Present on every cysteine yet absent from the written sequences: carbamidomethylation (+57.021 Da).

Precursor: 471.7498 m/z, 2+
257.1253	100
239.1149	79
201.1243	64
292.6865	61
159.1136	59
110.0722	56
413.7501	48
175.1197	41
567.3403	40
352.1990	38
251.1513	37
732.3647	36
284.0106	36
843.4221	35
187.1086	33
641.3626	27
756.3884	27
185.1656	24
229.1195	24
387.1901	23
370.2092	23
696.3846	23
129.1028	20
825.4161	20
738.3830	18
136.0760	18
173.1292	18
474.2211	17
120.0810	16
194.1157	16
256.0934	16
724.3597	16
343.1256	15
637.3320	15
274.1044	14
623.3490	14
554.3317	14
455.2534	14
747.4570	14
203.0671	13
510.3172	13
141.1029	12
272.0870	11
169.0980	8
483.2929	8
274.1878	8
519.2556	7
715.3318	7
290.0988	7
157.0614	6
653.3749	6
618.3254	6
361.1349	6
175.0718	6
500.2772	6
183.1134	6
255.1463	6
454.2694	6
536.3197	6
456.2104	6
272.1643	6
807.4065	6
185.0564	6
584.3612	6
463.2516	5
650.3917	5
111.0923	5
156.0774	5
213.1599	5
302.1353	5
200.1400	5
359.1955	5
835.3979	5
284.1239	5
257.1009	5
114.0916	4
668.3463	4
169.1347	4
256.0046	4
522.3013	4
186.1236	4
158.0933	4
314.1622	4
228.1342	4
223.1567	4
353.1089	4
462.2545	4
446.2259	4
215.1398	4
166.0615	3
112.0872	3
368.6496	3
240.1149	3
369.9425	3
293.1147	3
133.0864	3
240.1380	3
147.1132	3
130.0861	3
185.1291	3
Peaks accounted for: 257.1253 y2 +HT | 370.2092 y3 +I | 483.2929 y4 +I | 554.3317 y5 +A | 641.3626 y6 +S | 756.3884 y7 +D | 843.4221 y8 +S | 187.1086 b2 +VS | 302.1353 b3 +D | 239.1149 y2-H2O | 352.1990 y3-H2O | 536.3197 y5-H2O | 623.3490 y6-H2O | 738.3830 y7-H2O | 825.4161 y8-H2O | 169.0980 b2-H2O | 284.1239 b3-H2O | 159.1136 a2 | 256.0934 int DSA-H2O | 272.0870 int SDS-H2O | 274.1044 int DSA | 290.0988 int SDS | 361.1349 int SDSA | 387.1901 int DSAI | 110.0722 Imm-H
Best match: VSDSAIIHT
P(correct): 0.99
Mods: none
Intensity explained: 42%
Backbone bonds with an ion: 7 of 8
Species: Homo sapiens
Residues whose order the peaks leave open: H8-T9

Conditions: The sample analysed here came from Homo sapiens. MS2 fragmentation method: HCD.